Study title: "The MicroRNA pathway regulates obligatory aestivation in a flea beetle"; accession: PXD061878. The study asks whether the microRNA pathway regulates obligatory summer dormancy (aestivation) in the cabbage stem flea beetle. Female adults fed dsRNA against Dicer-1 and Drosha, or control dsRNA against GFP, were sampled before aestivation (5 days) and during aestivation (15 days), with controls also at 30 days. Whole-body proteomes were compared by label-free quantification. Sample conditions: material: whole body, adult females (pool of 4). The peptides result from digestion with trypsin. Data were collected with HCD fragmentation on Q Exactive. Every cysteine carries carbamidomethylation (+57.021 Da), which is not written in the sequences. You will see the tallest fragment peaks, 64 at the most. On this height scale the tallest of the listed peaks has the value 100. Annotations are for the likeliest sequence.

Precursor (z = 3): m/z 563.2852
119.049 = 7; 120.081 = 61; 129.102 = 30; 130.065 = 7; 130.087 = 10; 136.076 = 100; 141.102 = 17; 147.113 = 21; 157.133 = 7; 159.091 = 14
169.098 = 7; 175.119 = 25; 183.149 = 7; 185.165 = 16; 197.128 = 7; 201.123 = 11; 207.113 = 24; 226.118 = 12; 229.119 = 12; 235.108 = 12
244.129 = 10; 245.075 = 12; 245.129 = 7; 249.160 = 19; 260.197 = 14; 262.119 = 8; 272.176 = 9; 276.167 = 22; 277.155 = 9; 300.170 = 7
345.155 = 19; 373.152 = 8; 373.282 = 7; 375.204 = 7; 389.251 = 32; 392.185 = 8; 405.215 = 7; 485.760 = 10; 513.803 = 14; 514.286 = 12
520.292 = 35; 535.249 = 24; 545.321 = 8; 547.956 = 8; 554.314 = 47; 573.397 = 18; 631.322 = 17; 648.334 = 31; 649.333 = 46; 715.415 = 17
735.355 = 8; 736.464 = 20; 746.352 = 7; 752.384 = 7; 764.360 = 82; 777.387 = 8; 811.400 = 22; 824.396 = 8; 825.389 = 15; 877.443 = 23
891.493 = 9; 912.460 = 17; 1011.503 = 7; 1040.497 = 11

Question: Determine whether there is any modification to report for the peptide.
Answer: No modification to report.

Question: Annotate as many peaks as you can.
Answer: 136.076 -> immonium Y; 175.119 -> y1; 201.123 -> LD-CO internal; 226.118 -> b2-H2O; 229.119 -> LD internal; 244.129 -> b2; 245.075 -> DE internal; 249.160 -> YI-CO internal; 276.167 -> y2; 277.155 -> YI internal; 389.251 -> y3; 405.215 -> QYI internal; 520.292 -> y4; 535.249 -> b4; 631.322 -> y5-H2O; 648.334 -> b5; 649.333 -> y5; 746.352 -> y6-H2O; 764.360 -> y6; 811.400 -> b6; 877.443 -> y7

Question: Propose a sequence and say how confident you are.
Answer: DKQYIYLDEMLTR
Match confidence: confident, 99%
Lower-ranked matches: -